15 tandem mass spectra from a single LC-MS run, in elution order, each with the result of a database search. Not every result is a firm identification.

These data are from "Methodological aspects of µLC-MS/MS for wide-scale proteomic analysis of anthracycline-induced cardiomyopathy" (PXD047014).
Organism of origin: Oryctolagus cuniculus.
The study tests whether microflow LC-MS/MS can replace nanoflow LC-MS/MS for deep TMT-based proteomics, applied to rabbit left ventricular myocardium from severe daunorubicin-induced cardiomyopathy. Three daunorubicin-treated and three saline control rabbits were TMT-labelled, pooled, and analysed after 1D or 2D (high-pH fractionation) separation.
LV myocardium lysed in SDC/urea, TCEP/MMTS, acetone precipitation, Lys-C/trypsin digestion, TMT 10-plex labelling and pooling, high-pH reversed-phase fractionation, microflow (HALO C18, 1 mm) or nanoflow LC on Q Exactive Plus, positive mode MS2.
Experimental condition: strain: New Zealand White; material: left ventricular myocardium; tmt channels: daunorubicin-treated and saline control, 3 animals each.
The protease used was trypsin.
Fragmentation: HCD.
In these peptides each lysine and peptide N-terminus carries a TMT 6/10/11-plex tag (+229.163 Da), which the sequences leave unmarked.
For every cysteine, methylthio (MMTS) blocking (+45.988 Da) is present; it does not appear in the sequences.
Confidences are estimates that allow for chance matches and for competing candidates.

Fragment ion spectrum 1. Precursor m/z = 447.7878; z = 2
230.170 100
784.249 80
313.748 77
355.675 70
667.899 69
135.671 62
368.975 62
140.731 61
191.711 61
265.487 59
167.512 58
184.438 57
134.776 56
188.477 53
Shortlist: no reliable match
Observed mass: 893.561 Da

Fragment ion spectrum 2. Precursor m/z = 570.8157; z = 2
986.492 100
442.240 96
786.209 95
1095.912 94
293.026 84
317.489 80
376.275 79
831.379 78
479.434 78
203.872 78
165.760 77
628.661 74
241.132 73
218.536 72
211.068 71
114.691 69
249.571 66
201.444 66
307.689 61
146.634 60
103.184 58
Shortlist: unidentified
Observed mass: 1139.617 Da

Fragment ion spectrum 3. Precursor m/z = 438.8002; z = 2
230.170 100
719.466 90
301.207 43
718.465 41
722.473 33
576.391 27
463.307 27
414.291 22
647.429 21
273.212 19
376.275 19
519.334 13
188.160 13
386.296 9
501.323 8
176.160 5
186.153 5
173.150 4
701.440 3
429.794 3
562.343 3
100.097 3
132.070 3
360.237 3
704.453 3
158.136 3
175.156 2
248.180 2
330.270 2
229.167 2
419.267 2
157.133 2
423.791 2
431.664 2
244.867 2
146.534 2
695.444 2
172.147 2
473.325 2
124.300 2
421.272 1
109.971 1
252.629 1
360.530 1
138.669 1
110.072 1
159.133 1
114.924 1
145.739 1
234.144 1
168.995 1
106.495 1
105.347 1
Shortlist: unassigned
Observed mass: 875.586 Da

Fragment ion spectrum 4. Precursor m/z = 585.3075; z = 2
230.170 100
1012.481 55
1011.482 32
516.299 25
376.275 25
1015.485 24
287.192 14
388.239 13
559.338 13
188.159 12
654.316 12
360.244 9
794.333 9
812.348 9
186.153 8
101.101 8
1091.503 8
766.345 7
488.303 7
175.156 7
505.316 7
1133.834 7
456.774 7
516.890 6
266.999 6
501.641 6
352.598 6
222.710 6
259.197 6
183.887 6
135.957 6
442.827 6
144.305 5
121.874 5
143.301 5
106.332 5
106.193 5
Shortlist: no peptide assigned
Observed mass: 1168.600 Da

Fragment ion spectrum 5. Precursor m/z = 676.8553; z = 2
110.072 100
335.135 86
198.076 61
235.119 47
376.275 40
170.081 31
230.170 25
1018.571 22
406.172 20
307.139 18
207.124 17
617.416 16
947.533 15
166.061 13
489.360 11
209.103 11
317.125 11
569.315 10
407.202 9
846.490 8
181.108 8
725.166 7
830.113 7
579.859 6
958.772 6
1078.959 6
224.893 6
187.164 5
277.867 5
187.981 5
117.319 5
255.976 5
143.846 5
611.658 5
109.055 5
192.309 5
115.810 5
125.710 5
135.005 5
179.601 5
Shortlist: unidentified
Observed mass: 1351.696 Da

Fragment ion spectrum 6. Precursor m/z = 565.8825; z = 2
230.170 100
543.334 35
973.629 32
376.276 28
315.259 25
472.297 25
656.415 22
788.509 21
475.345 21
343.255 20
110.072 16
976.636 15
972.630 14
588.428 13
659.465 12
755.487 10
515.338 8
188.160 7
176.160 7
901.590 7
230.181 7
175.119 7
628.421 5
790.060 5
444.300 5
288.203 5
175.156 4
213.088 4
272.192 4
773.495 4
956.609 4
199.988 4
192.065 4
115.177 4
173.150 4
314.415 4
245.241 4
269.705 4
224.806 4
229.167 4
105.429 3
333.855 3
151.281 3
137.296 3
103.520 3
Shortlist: unidentified
Observed mass: 1129.750 Da

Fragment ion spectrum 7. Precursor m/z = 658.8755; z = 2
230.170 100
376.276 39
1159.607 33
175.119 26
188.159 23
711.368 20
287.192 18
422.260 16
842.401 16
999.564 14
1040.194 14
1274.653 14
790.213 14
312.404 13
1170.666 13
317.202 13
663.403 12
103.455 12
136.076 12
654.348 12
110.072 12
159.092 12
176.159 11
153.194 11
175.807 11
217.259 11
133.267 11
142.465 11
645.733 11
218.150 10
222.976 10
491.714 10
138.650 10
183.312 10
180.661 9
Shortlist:
- GYGFGMVK | 80%
Observed mass: 1315.736 Da
Labelled peaks: {"230.170": "intact tag", "376.276": "y1", "711.368": "b5", "287.192": "b1", "422.260": "a2", "842.401": "b6", "663.403": "y4", "136.076": "imm(Y)", "654.348": "b4"}

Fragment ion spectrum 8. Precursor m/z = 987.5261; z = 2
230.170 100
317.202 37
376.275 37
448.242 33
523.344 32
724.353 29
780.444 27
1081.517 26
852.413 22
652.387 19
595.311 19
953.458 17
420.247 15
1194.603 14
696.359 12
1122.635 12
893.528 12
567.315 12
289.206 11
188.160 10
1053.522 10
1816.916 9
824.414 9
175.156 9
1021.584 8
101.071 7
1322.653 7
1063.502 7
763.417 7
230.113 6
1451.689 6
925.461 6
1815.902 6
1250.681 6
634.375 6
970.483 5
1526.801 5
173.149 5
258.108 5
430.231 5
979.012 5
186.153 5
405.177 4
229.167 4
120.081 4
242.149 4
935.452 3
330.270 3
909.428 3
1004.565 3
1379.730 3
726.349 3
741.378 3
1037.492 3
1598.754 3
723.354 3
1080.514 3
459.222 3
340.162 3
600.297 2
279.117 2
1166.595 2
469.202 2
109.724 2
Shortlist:
- HFPMDHSLQEFK | 45%
Observed mass: 1973.038 Da
Labelled peaks: {"230.170": "intact tag", "376.275": "y1", "523.344": "y2", "780.444": "y4", "1081.517": "b7", "652.387": "y3", "1194.603": "b8", "893.528": "y5", "101.071": "imm(Q)", "1322.653": "b9", "1063.502": "b7-H2O", "763.417": "y4-NH3", "1451.689": "b10", "634.375": "y3-H2O", "979.012": "precursor-NH3++", "405.177": "int. QEF", "120.081": "imm(F)", "726.349": "b10++", "1598.754": "b11", "1166.595": "a8"}

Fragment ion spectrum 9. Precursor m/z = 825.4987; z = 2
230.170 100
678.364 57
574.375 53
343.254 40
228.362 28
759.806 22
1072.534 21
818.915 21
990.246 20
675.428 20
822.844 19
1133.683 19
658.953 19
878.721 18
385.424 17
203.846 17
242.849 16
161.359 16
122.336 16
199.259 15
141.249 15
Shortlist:
- IYGDIIATPTK | 85%
Precursor mass error: +1.4 ppm
Protein: Succinate-semialdehyde dehydrogenase (ALDH5A1, G1SIY9)
Observed mass: 1648.983 Da
Labelled peaks: {"230.170": "intact tag", "678.364": "b4", "574.375": "y3", "343.254": "b1", "675.428": "y4"}

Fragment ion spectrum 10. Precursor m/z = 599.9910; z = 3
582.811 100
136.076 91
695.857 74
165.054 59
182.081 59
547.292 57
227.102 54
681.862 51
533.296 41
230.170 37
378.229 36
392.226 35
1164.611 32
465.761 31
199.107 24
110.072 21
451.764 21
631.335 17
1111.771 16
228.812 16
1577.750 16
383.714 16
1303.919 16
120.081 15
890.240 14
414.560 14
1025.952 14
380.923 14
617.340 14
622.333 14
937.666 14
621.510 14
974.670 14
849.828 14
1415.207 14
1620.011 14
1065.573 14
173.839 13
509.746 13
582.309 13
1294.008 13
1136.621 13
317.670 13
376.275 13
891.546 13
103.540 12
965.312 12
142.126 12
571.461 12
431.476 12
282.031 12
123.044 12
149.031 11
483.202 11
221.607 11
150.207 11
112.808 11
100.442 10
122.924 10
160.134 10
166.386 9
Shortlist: none found
Observed mass: 1796.951 Da

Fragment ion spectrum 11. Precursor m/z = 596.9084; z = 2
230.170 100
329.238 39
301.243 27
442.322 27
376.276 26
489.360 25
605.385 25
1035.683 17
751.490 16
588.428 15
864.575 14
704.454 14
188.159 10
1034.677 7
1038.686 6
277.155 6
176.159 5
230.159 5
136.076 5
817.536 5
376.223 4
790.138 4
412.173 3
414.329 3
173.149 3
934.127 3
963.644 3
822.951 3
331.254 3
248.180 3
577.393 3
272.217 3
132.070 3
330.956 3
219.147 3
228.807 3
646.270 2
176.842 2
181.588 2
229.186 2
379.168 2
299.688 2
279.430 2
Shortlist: no confident match
Observed mass: 1191.802 Da

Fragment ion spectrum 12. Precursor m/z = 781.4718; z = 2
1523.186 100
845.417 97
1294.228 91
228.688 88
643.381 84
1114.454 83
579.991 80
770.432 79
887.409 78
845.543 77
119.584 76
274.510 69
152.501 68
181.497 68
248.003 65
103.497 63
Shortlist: unassigned
Observed mass: 1560.929 Da

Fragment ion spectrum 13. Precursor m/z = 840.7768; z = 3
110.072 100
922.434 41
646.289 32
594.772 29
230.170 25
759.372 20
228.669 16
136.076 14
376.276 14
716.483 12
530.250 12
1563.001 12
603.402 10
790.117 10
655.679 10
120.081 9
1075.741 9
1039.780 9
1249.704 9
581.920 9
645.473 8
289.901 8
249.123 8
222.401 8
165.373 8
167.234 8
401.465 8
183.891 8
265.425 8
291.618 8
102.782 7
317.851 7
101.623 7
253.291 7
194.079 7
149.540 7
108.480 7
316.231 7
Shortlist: no reliable match
Observed mass: 2519.309 Da

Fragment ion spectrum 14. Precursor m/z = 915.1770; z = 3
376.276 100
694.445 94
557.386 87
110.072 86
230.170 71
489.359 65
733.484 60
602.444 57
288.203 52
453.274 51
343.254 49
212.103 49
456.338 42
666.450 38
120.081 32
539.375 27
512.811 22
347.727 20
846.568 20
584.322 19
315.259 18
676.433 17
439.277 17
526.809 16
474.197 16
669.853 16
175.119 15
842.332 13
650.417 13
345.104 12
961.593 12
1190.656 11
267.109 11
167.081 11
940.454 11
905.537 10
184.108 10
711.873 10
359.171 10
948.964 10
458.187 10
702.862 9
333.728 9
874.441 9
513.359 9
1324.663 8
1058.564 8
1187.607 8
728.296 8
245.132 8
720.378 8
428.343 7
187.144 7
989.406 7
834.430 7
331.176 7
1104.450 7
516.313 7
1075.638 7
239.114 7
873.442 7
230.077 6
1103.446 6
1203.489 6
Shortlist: unassigned
Observed mass: 2742.509 Da

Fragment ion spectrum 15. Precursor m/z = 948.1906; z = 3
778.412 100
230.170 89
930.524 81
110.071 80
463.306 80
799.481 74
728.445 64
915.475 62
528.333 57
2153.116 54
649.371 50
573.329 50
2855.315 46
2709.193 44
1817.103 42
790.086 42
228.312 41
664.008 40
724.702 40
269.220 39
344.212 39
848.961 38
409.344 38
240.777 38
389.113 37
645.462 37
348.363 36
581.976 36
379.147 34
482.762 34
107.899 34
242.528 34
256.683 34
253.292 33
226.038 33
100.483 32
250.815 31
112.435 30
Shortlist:
- NALSLAMLTSLQNDILHEADSK | 90%
Precursor mass error: +6.6 ppm
Protein: Enoyl-CoA hydratase domain-containing protein 3, mitochondrial (ECHDC3, U3KPM4)
Observed mass: 2841.550 Da
Labelled peaks: {"778.412": "y5", "230.170": "intact tag", "930.524": "b7", "110.071": "imm(H)", "463.306": "y2", "799.481": "b6", "728.445": "b5", "915.475": "y6", "528.333": "b3", "649.371": "y4", "344.212": "b1"}